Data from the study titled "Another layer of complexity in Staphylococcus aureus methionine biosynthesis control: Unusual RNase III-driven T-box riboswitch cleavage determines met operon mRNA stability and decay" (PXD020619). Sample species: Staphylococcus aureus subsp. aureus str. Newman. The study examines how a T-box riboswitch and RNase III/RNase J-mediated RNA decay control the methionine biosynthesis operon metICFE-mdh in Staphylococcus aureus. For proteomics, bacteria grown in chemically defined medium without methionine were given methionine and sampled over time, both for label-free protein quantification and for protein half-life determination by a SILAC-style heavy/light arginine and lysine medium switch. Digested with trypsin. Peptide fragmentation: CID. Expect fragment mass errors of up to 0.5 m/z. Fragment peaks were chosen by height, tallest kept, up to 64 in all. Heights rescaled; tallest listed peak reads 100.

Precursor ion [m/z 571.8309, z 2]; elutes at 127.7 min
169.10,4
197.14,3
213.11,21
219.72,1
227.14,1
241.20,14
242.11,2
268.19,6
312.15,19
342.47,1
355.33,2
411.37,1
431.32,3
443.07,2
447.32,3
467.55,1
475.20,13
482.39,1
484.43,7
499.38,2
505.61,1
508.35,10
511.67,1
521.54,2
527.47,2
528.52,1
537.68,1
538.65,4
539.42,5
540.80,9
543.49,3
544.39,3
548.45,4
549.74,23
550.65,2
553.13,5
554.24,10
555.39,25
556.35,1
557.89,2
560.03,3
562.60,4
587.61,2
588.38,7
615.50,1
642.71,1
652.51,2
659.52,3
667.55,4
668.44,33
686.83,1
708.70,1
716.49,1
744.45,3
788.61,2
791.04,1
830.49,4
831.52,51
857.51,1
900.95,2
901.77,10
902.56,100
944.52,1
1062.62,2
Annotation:
* 197.14 = b2-H2O+
* 312.15 = b3+
* 355.33 = y3+
* 431.32 = a4+
* 484.43 = y4+
* 659.52 = b6+
* 667.55 = y6-NH3+
* 831.52 = y7+
* 901.77 = b8+
Top candidate: LTPFSLEISK[Label:13C(6)15N(2)]
Match confidence: 90%
Also possible: none
Modified residues: a heavy SILAC label on K10; Molecular formula: C47[13C]6H87N9[15N]2O16; Mass error: -0.2 ppm; Bond coverage: 4 of 9; Observed mass: 1141.647 Da